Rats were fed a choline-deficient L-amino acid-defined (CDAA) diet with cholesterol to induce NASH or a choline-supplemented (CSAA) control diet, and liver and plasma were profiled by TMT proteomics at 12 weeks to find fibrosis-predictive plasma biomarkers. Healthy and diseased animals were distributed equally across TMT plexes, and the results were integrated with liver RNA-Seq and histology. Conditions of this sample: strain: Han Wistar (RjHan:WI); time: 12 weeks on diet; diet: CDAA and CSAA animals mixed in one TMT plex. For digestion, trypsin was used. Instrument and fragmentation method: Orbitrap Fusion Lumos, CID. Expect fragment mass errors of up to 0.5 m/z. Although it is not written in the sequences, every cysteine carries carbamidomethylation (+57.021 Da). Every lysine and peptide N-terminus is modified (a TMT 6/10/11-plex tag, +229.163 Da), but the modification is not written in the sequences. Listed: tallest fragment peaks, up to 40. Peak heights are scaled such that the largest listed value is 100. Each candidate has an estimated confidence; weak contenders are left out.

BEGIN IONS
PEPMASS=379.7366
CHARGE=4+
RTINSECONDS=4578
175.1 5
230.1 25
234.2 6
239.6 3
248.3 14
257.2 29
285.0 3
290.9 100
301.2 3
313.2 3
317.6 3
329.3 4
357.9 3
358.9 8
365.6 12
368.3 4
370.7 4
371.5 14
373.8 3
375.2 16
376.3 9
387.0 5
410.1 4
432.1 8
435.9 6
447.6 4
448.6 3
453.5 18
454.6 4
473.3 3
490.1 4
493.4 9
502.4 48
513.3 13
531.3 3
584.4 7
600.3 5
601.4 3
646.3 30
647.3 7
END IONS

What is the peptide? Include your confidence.
AMVDKHK
How sure: high, 99%

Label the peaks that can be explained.
b_5++ = 502.4, b_4+ = 646.3, y_2++ = 257.2, y_2+ = 513.3, y_4++ or b_5-H2O++ = 493.4, b_2+ = 432.1, b_4+ M+1 = 647.3, b_3+ = 531.3, b_1+ = 301.2